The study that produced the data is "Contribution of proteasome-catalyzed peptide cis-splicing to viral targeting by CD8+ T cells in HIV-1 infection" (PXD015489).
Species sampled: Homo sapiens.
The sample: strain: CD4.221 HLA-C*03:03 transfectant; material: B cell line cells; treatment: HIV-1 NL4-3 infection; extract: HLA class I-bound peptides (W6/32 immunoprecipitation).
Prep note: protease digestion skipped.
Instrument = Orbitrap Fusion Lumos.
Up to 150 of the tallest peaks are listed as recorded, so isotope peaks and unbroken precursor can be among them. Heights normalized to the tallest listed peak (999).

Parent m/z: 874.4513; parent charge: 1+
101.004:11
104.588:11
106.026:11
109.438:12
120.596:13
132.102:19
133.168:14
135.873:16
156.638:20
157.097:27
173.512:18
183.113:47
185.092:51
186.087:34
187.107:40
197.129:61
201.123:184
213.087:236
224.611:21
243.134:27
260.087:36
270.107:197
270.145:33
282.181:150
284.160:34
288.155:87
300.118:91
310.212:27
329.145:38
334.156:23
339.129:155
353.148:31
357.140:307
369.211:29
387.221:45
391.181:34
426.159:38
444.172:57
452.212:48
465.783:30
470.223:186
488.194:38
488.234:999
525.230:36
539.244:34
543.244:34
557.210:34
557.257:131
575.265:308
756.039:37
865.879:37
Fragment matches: 132.102 (y1), 391.181 (y4), 488.234 (y5), 575.265 (y6), 201.123 (b2), 387.221 (b4), 470.223 (y5-H2O), 557.257 (y6-H2O), 369.211 (b4-H2O), 157.097 (int SP-CO), 185.092 (int SP), 187.107 (int VS), 213.087 (int PD), 260.087 (int DGS), 270.107 (int PDG), 270.145 (int TVS-H2O), 284.160 (int VSP), 288.155 (int TVS), 300.118 (int SPD), 357.140 (int SPDG)
Proposed sequence: VTVSPDGSL 95%
Mods: none; Calculated mass: 873.4444 Da; Explained intensity: 73%; Bond coverage: 5 of 8; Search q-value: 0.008; Source protein: Small ribosomal subunit protein RACK1 (RACK1, P63244); Location: 198-206; Taxon: Homo sapiens; Stretches of unproven order: V1-T2, D6-S8